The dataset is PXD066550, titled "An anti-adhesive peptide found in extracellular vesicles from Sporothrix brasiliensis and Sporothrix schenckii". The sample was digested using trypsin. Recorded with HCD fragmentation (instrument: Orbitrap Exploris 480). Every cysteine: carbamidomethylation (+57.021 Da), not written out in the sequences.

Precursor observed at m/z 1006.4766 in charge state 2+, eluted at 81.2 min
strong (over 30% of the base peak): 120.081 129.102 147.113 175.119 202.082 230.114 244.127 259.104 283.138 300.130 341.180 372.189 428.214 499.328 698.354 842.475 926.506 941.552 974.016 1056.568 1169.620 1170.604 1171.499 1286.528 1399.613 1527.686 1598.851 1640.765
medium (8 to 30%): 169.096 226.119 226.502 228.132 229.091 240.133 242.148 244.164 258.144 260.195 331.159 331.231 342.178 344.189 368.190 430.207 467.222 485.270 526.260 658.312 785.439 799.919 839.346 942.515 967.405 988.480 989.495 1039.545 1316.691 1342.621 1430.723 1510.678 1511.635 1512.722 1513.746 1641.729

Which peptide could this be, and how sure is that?
NSGILQLDGFQQEDYER (99%)

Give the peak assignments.
120.081 [imm(F)] | 175.119 [y1+] | 202.082 [b2+] | 240.133 [int(SGI-H2O)] | 258.144 [int(SGI)] | 259.104 [b3+] | 372.189 [b4+] | 467.222 [y3+] | 485.270 [b5+] | 839.346 [y6+] | 967.405 [y7+] | 1171.499 [y9+] | 1286.528 [y10+] | 1399.613 [y11+] | 1527.686 [y12+] | 1640.765 [y13+]